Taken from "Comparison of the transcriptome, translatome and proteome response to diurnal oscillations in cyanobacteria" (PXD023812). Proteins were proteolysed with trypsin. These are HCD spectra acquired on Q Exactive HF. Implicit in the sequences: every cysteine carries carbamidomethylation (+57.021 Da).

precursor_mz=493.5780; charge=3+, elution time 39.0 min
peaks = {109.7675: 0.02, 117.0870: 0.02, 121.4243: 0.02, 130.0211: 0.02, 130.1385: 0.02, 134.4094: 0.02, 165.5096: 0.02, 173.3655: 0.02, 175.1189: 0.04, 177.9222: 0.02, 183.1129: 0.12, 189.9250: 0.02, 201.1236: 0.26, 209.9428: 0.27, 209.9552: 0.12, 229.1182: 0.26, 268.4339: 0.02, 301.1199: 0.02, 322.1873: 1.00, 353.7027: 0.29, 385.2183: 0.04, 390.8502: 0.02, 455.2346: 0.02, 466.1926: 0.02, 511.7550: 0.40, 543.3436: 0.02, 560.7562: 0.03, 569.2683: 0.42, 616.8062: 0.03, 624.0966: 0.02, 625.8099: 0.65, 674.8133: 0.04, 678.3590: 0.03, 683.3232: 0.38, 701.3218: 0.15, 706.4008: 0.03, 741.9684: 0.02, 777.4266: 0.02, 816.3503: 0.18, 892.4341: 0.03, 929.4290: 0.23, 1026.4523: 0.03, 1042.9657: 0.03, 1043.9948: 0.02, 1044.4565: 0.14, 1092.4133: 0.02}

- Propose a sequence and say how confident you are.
  IDLN[Deamidated]NSDIRDFR
Conf.: 98%
Competing matches: nothing close

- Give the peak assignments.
  322.1873 y2
625.8099 y10++
569.2683 y9++
511.7550 y8++
683.3232 y11++
353.7027 y5++
229.1182 b2
201.1236 a2
175.1189 y1
674.8133 y11-NH3++
385.2183 internal-DIR
560.7562 y9-NH3++
616.8062 y10-H2O++
706.4008 y5

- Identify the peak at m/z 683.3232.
  m/z 683.3232 is assigned as y11++, that is, the last 11 residues (DLNNSDIRDFR), charge 2+.